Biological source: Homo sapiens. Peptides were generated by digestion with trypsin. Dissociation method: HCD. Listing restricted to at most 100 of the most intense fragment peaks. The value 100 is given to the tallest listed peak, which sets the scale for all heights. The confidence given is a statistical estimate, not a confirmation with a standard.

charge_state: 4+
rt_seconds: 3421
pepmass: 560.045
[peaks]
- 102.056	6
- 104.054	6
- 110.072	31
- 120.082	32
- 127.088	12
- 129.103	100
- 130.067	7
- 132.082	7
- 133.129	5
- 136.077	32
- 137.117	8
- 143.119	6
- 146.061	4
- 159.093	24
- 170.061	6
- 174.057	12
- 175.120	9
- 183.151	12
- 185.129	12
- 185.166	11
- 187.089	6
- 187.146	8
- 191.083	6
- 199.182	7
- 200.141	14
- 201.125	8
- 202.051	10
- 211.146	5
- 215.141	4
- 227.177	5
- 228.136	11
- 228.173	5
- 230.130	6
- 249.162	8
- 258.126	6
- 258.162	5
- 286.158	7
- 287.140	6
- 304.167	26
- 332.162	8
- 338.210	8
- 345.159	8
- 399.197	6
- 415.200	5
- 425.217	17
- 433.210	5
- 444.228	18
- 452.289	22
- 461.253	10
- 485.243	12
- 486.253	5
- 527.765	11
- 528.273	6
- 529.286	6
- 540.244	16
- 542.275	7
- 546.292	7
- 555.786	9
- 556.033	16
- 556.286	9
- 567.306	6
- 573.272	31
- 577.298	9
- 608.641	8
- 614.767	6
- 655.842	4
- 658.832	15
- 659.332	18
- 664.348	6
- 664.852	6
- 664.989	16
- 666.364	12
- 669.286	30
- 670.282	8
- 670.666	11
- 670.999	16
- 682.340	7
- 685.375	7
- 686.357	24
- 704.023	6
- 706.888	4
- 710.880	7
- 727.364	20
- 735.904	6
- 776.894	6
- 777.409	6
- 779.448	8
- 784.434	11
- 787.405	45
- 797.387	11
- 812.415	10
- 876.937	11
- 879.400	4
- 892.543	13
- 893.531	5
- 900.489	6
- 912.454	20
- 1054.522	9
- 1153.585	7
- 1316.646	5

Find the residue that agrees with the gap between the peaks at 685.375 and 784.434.
Gap: 99.059 | Match: valine (V) | Residue mass: 99.068

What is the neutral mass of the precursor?
(m/z − 1.00728) × 4 = 2236.151 Da.

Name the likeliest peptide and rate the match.
KVWAEAVHYVSGLKEDYSR 99%

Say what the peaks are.
175.120 = y1, 425.217 = y3, 540.244 = y4, 669.286 = y5, 797.387 = y6, 399.197 = y6 2+, 1054.522 = y9, 527.765 = y9 2+, 1153.585 = y10, 577.298 = y10 2+, 1316.646 = y11, 658.832 = y11 2+, 727.364 = y12 2+, 485.243 = y12 3+, 776.894 = y13 2+, 812.415 = y14 2+, 876.937 = y15 2+, 912.454 = y16 2+, 608.641 = y16 3+, 670.666 = y17 3+, 228.173 = b2, 685.375 = b6, 784.434 = b7, 461.253 = b8 2+, 664.348 = b12 2+, 659.332 = b17 3+, 211.146 = b2-NH3, 655.842 = b12-NH3 2+, 555.786 = p-NH3 4+, 102.056 = imm. E, 110.072 = imm. H, 136.077 = imm. Y, 159.093 = imm. W, 556.033 = p-NH3 4+ isotope, 556.286 = p-NH3 4+ 2nd isotope, 664.852 = b12 2+ isotope, 670.999 = y17 3+ isotope

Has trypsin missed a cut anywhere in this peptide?
The count is 2, after K1 and K14.